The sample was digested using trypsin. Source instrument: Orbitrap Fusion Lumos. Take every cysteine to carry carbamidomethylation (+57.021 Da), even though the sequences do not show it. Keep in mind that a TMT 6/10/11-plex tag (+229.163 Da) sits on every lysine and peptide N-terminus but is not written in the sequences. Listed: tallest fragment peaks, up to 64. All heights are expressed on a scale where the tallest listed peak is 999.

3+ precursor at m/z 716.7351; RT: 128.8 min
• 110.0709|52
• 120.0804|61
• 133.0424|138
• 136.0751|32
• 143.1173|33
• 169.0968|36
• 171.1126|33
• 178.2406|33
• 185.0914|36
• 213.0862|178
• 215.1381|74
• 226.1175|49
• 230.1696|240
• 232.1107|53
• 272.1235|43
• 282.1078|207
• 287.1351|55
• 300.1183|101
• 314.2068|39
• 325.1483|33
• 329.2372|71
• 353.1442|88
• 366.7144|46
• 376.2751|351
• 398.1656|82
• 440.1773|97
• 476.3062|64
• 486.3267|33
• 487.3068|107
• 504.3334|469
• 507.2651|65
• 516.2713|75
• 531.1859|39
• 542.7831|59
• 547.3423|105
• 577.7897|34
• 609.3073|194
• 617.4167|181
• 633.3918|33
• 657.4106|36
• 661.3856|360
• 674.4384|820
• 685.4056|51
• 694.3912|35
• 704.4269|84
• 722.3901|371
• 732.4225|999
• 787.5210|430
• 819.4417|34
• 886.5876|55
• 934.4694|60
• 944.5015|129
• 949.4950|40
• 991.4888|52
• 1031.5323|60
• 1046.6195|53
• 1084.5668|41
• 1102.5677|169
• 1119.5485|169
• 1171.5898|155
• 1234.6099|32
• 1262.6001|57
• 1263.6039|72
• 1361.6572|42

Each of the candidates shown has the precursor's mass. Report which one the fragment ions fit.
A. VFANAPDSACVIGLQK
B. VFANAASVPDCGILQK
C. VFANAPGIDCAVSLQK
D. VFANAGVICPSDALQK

A fits best. Matched ions (b and y): 17 for A, 10 for B, 8 for C and 8 for D.

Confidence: very strong, 99%
Ion assignments:
- immonium F, 120.0804
- immonium C(cam), 133.0424
- int. IG-CO, 143.1173
- int. AP, 169.0968
- int. IG, 171.1126
- int. PD-CO, 185.0914
- int. PD, 213.0862
- tag ion, 230.1696
- int. PDS-H2O, 282.1078
- int. PDS, 300.1183
- b1, 329.2372
- y1, 376.2751
- int. NAPD, 398.1656
- b2, 476.3062
- y2-NH3, 487.3068
- y2, 504.3334
- int. PDSAC, 531.1859
- b3, 547.3423
- y3, 617.4167
- a4, 633.3918
- y4-NH3, 657.4106
- b4, 661.3856
- y4, 674.4384
- a5, 704.4269
- b5, 732.4225
- y5, 787.5210
- y6, 886.5876
- b7, 944.5015
- b8, 1031.5323
- y7, 1046.6195
- b9-H2O, 1084.5668
- b9, 1102.5677
- a10, 1234.6099
- b10, 1262.6001
- b10 isotope, 1263.6039
- b11, 1361.6572